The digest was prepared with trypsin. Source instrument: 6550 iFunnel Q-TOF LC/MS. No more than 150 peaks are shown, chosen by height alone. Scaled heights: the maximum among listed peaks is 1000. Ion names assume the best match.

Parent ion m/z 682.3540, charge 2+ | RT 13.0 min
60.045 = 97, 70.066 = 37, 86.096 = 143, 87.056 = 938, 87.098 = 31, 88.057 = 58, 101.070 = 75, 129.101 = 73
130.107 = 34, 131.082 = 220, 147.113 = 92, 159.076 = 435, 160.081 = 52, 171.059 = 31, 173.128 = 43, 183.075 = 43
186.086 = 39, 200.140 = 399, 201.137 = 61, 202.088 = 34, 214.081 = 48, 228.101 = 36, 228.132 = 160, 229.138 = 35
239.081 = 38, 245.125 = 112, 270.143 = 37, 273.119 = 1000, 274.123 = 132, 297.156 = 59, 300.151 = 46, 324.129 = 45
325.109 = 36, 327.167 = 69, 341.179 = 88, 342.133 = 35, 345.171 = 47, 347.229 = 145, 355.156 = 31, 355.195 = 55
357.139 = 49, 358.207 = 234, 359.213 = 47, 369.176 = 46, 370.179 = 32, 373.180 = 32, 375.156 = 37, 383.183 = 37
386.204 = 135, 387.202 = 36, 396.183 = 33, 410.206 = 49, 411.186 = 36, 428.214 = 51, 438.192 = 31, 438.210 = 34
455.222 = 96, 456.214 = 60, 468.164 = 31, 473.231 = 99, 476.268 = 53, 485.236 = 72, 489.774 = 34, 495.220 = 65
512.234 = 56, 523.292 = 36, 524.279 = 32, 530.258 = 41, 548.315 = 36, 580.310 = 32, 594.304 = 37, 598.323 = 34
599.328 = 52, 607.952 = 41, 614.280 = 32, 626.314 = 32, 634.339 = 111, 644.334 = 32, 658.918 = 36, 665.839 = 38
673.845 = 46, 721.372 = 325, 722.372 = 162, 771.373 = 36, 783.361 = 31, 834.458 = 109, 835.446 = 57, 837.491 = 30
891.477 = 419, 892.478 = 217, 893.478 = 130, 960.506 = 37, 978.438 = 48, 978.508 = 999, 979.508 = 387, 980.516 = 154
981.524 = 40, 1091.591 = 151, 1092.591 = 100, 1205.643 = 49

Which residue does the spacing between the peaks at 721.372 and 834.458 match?
That is a gap of 113.086, so it matches leucine or isoleucine (L/I) (residue mass 113.084).

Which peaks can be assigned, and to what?
y1 +K at 147.113 | y3 +SL at 347.229 | y4 +E at 476.268 | y6 +SA at 634.339 | y7 +S at 721.372 | y8 +I at 834.458 | y9 +G at 891.477 | y10 +S at 978.508 | y11 +L at 1091.591 | y12 +N at 1205.643 | b2 +SA at 159.076 | b3 +N at 273.119 | b4 +L at 386.204 | b5 +S at 473.231 | b6 +G at 530.258 | y1-18 at 129.101 | y10-18 at 960.506 | b4-17 at 369.176 | b5-18 at 455.222 | b5-17 at 456.214 | b7-17 at 626.314 | a1 at 60.045 | a2 at 131.082 | a3 at 245.125 | a4 at 358.207 | precursor-17^2 at 673.845 | int. AN at 186.086 | int. NL-28 at 200.140 | int. NL at 228.132 | immonium L/I at 86.096 | immonium N at 87.056 | immonium L/I M+1 at 87.098 | b2 M+1 at 160.081 | int. NL M+1 at 229.138 | b3 M+1 at 274.123 | a4 M+1 at 359.213 | y7 M+1 at 722.372 | y9 M+1 at 892.478 | y9 M+2 at 893.478 | y10 M+1 at 979.508 | y10 M+2 at 980.516 | y10 M+3 at 981.524 | y11 M+1 at 1092.591

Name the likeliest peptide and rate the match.
SANLSGISSAESLK [confident]